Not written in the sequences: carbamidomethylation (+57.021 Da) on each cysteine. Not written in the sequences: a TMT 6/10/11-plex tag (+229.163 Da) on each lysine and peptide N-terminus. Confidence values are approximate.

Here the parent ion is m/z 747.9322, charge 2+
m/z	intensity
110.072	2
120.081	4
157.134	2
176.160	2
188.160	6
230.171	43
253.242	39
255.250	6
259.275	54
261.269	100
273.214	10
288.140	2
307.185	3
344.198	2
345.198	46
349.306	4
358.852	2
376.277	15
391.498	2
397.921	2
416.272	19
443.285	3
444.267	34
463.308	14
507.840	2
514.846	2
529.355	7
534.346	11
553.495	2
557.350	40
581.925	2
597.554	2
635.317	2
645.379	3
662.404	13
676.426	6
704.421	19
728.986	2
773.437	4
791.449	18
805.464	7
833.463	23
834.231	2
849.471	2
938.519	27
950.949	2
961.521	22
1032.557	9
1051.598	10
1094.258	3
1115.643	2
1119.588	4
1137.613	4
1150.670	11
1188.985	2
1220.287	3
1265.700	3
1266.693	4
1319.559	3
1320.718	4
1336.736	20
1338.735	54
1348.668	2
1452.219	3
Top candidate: DVIFEQASK (confident, 99%)
Matched intensity: 53% | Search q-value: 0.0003 | Measured neutral mass: 1493.850 Da
Fragment annotation:
mz,ion
376.277,y1
463.308,y2
534.346,y3
662.404,y4
791.449,y5
938.519,y6
1051.598,y7
1150.670,y8
345.198,b1
444.267,b2
557.350,b3
704.421,b4
833.463,b5
961.521,b6
1032.557,b7
1119.588,b8
645.379,y4-17
773.437,y5-18
416.272,a2
529.355,a3
676.426,a4
805.464,a5
120.081,Imm-F
230.171,cleaved tag

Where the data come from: Organism(s): Mytilus galloprovincialis. The sample: run type: fraction series; material: gills; mixed conditions: control, solvent control (acetone) and TDCPP 10 µg/L at 7 and 28 days; extract: high pH reversed-phase peptide fraction; fraction: fraction 4. The protease used was trypsin. The instrument in this experiment was LTQ Orbitrap Elite.